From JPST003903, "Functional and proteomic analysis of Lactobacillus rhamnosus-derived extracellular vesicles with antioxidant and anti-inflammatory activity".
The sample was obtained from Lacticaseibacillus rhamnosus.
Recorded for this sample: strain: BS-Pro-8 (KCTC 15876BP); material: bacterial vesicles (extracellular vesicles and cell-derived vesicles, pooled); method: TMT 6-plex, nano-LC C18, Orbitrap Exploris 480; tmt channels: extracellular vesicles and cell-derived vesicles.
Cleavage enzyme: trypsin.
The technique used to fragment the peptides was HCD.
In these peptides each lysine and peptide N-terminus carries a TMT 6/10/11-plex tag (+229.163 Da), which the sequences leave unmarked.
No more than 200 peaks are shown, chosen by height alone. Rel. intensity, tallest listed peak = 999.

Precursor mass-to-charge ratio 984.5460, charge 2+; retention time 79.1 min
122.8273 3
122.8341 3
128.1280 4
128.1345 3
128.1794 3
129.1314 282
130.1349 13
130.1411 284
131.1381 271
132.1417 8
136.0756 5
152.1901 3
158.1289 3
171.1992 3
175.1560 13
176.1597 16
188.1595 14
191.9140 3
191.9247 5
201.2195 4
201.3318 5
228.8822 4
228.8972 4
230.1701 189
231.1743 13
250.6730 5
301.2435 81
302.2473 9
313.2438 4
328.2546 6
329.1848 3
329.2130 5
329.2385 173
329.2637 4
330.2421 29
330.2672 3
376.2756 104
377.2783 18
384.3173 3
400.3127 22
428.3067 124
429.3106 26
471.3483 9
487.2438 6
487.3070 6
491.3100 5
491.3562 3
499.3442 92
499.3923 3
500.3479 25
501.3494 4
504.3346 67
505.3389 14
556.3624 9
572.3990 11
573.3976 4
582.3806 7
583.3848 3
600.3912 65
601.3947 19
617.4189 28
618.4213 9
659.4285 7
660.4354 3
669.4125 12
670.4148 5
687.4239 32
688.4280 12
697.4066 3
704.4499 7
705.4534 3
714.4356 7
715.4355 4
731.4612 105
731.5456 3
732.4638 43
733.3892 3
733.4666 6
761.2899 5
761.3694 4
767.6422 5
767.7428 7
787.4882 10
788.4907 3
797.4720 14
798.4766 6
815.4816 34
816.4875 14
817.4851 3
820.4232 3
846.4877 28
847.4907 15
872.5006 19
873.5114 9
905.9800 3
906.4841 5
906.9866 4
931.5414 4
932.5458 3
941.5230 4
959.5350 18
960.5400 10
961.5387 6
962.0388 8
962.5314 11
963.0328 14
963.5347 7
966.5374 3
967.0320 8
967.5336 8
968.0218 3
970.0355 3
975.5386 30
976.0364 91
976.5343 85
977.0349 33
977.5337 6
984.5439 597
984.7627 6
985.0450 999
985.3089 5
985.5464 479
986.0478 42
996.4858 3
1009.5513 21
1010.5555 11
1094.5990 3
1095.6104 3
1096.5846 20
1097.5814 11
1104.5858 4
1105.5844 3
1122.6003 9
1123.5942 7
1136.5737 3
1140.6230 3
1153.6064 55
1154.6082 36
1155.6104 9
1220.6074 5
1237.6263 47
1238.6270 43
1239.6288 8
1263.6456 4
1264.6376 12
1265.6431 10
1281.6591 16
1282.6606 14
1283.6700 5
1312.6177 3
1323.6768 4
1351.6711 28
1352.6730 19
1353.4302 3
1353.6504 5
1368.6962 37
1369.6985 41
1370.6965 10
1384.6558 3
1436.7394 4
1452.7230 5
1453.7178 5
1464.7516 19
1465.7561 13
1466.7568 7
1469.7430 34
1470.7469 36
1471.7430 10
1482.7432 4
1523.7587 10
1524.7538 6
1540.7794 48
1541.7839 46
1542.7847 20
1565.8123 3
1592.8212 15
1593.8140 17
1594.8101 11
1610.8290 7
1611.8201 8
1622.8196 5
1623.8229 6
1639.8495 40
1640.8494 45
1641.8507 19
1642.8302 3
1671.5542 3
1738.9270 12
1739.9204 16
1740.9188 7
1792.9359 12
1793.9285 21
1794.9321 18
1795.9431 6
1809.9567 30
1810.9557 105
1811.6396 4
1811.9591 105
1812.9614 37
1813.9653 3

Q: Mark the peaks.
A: 376.2756 -> y(1) | 504.3346 -> y(2) | 617.4189 -> y(3) | 731.4612 -> y(4) | 846.4877 -> y(5) | 1009.5513 -> y(6) | 1096.5846 -> y(7) | 1153.6064 -> y(8) | 1281.6591 -> y(9) | 1368.6962 -> y(10) | 1469.7430 -> y(11) | 1540.7794 -> y(12) | 1639.8495 -> y(13) | 820.4232 -> y(13)^2 | 329.2385 -> b(1) | 428.3067 -> b(2) | 499.3442 -> b(3) | 600.3912 -> b(4) | 687.4239 -> b(5) | 815.4816 -> b(6) | 872.5006 -> b(7) | 959.5350 -> b(8) | 1122.6003 -> b(9) | 1237.6263 -> b(10) | 1351.6711 -> b(11) | 1464.7516 -> b(12) | 1592.8212 -> b(13) | 487.3070 -> y(2)-NH3 | 714.4356 -> y(4)-NH3 | 1136.5737 -> y(8)-NH3 | 1263.6456 -> y(9)-H2O | 1264.6376 -> y(9)-NH3 | 1452.7230 -> y(11)-NH3 | 1523.7587 -> y(12)-NH3 | 1622.8196 -> y(13)-NH3 | 582.3806 -> b(4)-H2O | 669.4125 -> b(5)-H2O | 797.4720 -> b(6)-H2O | 941.5230 -> b(8)-H2O | 1104.5858 -> b(9)-H2O | 1220.6074 -> b(10)-NH3 | 301.2435 -> a(1) | 400.3127 -> a(2) | 471.3483 -> a(3) | 572.3990 -> a(4) | 659.4285 -> a(5) | 787.4882 -> a(6) | 931.5414 -> a(8) | 1094.5990 -> a(9) | 1323.6768 -> a(11) | 975.5386 -> parent-H2O^2 | 976.0364 -> parent-NH3^2 | 984.5439 -> parent^2 | 136.0756 -> imm. Y | 230.1701 -> intact tag | 128.1280 -> tag reporter | 128.1345 -> tag reporter | 129.1314 -> tag reporter | 130.1349 -> tag reporter | 130.1411 -> tag reporter | 131.1381 -> tag reporter | 132.1417 -> tag reporter 13C | 231.1743 -> intact tag 13C | 302.2473 -> a(1) 13C | 330.2421 -> b(1) 13C | 377.2783 -> y(1) 13C | 429.3106 -> b(2) 13C | 500.3479 -> b(3) 13C | 501.3494 -> b(3) 13C2 | 505.3389 -> y(2) 13C | 573.3976 -> a(4) 13C | 583.3848 -> b(4)-H2O 13C | 601.3947 -> b(4) 13C | 618.4213 -> y(3) 13C | 660.4354 -> a(5) 13C | 670.4148 -> b(5)-H2O 13C | 688.4280 -> b(5) 13C | 715.4355 -> y(4)-NH3 13C | 732.4638 -> y(4) 13C | 733.4666 -> y(4) 13C2 | 788.4907 -> a(6) 13C | 798.4766 -> b(6)-H2O 13C | 816.4875 -> b(6) 13C | 817.4851 -> b(6) 13C2 | 847.4907 -> y(5) 13C | 873.5114 -> b(7) 13C | 932.5458 -> a(8) 13C | 960.5400 -> b(8) 13C | 961.5387 -> b(8) 13C2 | 976.5343 -> parent-NH3^2 13C | 977.0349 -> parent-NH3^2 13C2 | 977.5337 -> parent-NH3^2 13C3 | 985.0450 -> parent^2 13C | 985.5464 -> parent^2 13C2 | 986.0478 -> parent^2 13C3 | 1010.5555 -> y(6) 13C | 1095.6104 -> a(9) 13C | 1097.5814 -> y(7) 13C | 1105.5844 -> b(9)-H2O 13C | 1123.5942 -> b(9) 13C | 1154.6082 -> y(8) 13C | 1155.6104 -> y(8) 13C2 | 1238.6270 -> b(10) 13C | 1239.6288 -> b(10) 13C2 | 1265.6431 -> y(9)-NH3 13C | 1282.6606 -> y(9) 13C | 1283.6700 -> y(9) 13C2 | 1352.6730 -> b(11) 13C | 1369.6985 -> y(10) 13C | 1370.6965 -> y(10) 13C2 | 1453.7178 -> y(11)-NH3 13C | 1465.7561 -> b(12) 13C | 1466.7568 -> b(12) 13C2 | 1470.7469 -> y(11) 13C | 1471.7430 -> y(11) 13C2 | 1524.7538 -> y(12)-NH3 13C | 1541.7839 -> y(12) 13C | 1542.7847 -> y(12) 13C2 | 1593.8140 -> b(13) 13C | 1594.8101 -> b(13) 13C2 | 1623.8229 -> y(13)-NH3 13C | 1640.8494 -> y(13) 13C | 1641.8507 -> y(13) 13C2

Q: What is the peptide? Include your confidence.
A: VVATSQGSYDNLQK (99%)

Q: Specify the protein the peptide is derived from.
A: ABC transporter substrate-binding protein (H0N82_00920, A0A853J0L8), residues 69 to 82; number of other genes with the same peptide: 4.